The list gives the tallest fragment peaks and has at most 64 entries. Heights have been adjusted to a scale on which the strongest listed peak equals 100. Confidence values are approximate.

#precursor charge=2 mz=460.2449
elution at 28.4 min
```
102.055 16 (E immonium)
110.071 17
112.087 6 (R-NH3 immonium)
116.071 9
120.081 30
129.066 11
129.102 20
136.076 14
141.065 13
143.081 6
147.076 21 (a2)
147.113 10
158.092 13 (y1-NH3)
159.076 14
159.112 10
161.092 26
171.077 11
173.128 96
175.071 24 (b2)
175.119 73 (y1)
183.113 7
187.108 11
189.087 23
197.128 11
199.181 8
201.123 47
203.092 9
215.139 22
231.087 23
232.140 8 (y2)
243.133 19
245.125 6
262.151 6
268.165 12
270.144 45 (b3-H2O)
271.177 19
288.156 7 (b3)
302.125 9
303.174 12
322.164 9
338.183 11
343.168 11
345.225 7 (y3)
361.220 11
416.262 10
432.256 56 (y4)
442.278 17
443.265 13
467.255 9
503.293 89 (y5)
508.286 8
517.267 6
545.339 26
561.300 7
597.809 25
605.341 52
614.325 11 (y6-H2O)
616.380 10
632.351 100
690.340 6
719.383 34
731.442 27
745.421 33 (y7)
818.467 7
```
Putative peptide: SSLEASLGR
Chance of being right: 99%
Modified residues: none
Formula: C37H66N12O15
Monoisotopic mass: 918.4771 Da
Precursor mass error: -2.0 ppm
Share of listed intensity explained: 31%
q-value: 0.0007
Protein match: Coiled-coil domain-containing protein 177 (Ccdc177, Q3UHB8)
Residues: 531-539
Protein's organism: Mus musculus
Order not shown by the fragments: none
Looks chimeric with: TSVSLAVSR/2 at m/z 460.26, with 189.087 (b2), 262.151 (y2), 361.220 (y3), 545.339 (y5), 731.442 (y7), 818.467 (y8)

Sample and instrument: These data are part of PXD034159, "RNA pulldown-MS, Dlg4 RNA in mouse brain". Species sampled: Mus musculus. The sample: material: brain lysate; extract: RNA pulldown eluate (biotin elution). Digestion of the proteins employed trypsin. Spectra from Q Exactive HF.